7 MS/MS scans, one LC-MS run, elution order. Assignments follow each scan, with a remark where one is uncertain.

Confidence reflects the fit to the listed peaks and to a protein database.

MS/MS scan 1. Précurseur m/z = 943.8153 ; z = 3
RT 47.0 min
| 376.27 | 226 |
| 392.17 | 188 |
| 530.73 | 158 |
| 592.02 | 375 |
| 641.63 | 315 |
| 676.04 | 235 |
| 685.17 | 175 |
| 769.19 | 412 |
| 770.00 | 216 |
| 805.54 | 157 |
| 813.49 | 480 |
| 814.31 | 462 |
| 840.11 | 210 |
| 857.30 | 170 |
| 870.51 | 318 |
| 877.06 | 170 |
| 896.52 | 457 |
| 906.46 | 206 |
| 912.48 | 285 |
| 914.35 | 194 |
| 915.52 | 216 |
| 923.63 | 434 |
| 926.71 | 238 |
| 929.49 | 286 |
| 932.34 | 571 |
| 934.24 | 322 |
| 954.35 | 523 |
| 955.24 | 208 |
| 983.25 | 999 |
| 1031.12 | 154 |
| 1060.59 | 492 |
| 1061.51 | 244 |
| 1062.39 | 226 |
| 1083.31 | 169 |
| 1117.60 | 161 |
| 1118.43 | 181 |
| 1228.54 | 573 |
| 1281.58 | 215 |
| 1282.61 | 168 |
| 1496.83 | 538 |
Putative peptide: (tmt)-DSPPQEVEAVSWASGPGSSENLK(tmt) (0.60); alternatively something unlisted (0.40)
Neutral mass: 2828.424 Da
Identified fragments: y8 1060.59, b13^2 813.49, b12-H2O^2 769.19, b9^2 592.02, b16^2 934.24, y8 isotope 1061.51, b11-H2O^2 676.04, y1 376.27, y16-H2O^2 915.52, b10 1281.58, y6 906.46, b11^2 685.17, b14^2 857.30, b10 isotope 1282.61, y9 1117.60, y8^2 530.73

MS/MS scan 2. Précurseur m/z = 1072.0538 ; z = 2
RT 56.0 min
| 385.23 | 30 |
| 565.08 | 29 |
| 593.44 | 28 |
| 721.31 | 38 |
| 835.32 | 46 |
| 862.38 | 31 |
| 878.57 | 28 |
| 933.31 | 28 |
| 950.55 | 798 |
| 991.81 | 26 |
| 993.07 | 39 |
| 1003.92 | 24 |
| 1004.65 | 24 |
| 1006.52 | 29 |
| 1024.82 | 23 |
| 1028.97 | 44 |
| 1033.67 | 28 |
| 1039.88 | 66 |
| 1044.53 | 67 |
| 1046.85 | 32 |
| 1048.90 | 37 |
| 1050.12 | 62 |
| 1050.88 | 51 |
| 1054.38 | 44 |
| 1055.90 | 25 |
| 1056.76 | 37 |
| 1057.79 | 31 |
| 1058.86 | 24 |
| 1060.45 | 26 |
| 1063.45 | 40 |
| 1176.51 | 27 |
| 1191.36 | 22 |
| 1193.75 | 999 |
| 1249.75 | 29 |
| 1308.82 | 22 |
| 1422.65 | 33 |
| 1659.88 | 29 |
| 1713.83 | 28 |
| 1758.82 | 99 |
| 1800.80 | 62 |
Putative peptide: (tmt)-LSYQNDPSFGSYAVPIR (0.99)
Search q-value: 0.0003
Protein's organism: Mus musculus
Neutral mass: 2142.093 Da
Order not shown by the fragments: P7-F9, G10-A13, P15-R17
Identified fragments: y11 1193.75, b6 950.55, b14 1758.82, y16 1800.80, b5 835.32, b4 721.31, y13 1422.65, y8 862.38, y3 385.23, b13 1659.88, b3 593.44, b6-NH3 933.31, y15 1713.83, y11-NH3 1176.51

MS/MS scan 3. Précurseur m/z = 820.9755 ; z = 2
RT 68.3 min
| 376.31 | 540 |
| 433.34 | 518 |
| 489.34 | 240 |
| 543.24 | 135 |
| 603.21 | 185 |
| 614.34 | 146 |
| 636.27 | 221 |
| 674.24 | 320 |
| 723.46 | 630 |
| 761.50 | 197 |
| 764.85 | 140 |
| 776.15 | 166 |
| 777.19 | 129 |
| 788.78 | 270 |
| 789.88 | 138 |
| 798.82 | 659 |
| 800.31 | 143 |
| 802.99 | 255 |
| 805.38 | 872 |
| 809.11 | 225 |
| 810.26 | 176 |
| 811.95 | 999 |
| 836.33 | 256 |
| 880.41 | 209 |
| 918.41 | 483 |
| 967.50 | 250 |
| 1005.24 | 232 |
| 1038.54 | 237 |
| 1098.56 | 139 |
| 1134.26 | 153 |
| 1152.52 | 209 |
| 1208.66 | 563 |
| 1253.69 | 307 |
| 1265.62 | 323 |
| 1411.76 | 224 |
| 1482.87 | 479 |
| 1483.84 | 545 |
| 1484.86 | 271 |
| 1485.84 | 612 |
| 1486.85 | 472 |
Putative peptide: (tmt)-GTGGTAMLSFLK(tmt) (0.99)
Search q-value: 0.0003
Protein's organism: Mus musculus
Neutral mass: 1639.936 Da
Order not shown by the fragments: G1-T2, G3-T5
Identified fragments: precursor-H2O^2 811.95, b7 805.38, y4 723.46, y1 376.31, b8 918.41, b11 1265.62, b6 674.24, y10 1253.69, y5 836.33, y6 967.50, y2 489.34, y7 1038.54, y3 636.27, b10 1152.52, b5 603.21

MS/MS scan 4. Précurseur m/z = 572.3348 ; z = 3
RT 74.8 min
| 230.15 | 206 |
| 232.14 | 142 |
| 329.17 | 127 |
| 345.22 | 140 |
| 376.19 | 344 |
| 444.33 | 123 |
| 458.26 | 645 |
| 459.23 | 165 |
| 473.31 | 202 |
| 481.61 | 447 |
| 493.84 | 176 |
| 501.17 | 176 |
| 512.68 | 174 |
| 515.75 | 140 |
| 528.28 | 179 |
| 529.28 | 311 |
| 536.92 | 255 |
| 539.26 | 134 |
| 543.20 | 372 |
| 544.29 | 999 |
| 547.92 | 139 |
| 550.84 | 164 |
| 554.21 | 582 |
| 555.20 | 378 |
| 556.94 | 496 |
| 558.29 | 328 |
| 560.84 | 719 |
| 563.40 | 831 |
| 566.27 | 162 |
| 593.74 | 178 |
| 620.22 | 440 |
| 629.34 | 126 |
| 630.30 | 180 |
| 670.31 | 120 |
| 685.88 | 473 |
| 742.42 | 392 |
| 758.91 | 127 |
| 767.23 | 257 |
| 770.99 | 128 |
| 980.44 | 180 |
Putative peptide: (tmt)-QVLASEEVTALLGR (0.90)
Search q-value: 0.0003
Protein's organism: Mus musculus
Neutral mass: 1713.983 Da
Order not shown by the fragments: Q1-E7
Identified fragments: y4 458.26, b11^2 685.88, b10-H2O^2 620.22, b12^2 742.42, b8^2 543.20, y5 529.28, y6 630.30, b9^2 593.74, b7^2 493.84, y4 isotope 459.23, precursor-H2O^3 566.27, y2 232.14, y3 345.22, b13^2 770.99, b10^2 629.34, y13-H2O^2 670.31

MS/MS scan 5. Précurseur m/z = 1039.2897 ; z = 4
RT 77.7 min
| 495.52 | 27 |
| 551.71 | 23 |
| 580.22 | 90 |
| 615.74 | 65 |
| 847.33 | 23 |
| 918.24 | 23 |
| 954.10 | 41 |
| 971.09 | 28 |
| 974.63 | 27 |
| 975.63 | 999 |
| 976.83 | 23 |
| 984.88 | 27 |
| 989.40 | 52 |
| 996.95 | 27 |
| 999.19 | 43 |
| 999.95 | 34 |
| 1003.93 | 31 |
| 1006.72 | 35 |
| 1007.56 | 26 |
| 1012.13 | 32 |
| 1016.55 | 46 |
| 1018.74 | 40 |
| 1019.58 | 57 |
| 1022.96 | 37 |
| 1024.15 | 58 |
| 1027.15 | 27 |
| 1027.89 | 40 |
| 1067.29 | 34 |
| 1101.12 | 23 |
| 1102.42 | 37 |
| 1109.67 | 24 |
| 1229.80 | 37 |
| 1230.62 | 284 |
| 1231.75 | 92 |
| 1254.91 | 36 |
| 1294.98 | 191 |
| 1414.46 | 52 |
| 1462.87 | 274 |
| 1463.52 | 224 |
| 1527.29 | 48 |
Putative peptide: (tmt)-EEETEAAIGAPPAAPEGPETK(tmt)PVLMPLTEGPGAEGPR (0.60); alternatively something unlisted (0.40)
Neutral mass: 4153.130 Da
Identified fragments: y27^3 975.63, b10 1230.62, y27^2 1462.87, y23^2 1294.98, b10 isotope 1231.75, b9^2 580.22, b7 989.40, y26^2 1414.46, b8 1102.42, b5 847.33, b6 918.24

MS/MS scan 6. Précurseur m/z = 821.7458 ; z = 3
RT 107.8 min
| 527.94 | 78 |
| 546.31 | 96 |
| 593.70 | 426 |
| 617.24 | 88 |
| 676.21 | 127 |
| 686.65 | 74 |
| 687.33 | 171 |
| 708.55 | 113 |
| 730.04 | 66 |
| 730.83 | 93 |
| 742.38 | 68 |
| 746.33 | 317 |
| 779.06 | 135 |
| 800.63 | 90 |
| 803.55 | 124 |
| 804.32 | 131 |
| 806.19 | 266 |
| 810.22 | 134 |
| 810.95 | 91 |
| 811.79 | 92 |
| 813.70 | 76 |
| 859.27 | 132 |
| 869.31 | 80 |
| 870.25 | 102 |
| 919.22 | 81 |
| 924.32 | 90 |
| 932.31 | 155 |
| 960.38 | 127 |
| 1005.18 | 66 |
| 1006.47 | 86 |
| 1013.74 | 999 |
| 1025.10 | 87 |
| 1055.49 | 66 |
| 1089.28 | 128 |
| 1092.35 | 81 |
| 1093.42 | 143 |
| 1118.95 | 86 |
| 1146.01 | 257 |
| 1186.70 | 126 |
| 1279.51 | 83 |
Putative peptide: (tmt)-LVEGLQGQMWSSDWAEELR (0.90)
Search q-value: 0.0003
Protein's organism: Mus musculus
Neutral mass: 2462.216 Da
Order not shown by the fragments: L1-Q8, S12-D13, E16-R19
Identified fragments: b9^2 593.70, y6 803.55, y4 546.31, b14^2 924.32, y5 617.24, y9 1092.35, b8^2 527.94, b10^2 686.65, b11^2 730.04

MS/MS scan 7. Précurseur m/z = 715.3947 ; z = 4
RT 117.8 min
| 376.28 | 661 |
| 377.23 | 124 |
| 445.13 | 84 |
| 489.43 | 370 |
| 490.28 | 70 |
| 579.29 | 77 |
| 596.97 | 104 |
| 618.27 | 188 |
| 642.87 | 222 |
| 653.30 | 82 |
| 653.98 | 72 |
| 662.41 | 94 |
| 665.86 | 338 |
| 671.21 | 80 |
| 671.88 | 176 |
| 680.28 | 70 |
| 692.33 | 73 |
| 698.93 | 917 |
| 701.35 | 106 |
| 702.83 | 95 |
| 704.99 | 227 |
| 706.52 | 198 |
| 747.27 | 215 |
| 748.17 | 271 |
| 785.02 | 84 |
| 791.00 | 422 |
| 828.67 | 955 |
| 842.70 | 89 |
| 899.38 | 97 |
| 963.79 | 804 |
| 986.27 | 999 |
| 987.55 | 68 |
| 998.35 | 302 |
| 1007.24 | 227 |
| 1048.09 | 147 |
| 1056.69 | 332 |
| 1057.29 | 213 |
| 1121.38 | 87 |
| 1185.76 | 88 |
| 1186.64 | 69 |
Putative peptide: (tmt)-EAAATATAEFLQLHLESVEELK(tmt) (0.90)
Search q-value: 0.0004
Protein's organism: Mus musculus
Neutral mass: 2857.550 Da
Order not shown by the fragments: E1-F10, Q12-H14, L15-E16
Identified fragments: b16^2 963.79, y1 376.28, y2 489.43, b18^2 1056.69, b17^2 1007.24, y4 747.27, y3 618.27, y1 isotope 377.23, b10^2 596.97, b14^2 842.70, b20^2 1185.76, b19^2 1121.38, b11^2 653.30, y8-H2O^2 579.29, y2 isotope 490.28

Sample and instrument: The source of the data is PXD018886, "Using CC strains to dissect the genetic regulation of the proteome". Taxonomy: Mus musculus. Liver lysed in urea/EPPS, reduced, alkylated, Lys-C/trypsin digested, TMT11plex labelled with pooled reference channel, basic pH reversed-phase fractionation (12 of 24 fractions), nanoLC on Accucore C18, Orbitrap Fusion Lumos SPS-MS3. Sample conditions: material: liver; strain: Collaborative Cross inbred strains (mixed); mixed: 10 Collaborative Cross mice of both sexes plus pooled reference channel. enzyme=trypsin. Data were collected with CID fragmentation on Orbitrap Fusion Lumos. Low-resolution MS/MS; allow 0.5 m/z on fragment masses.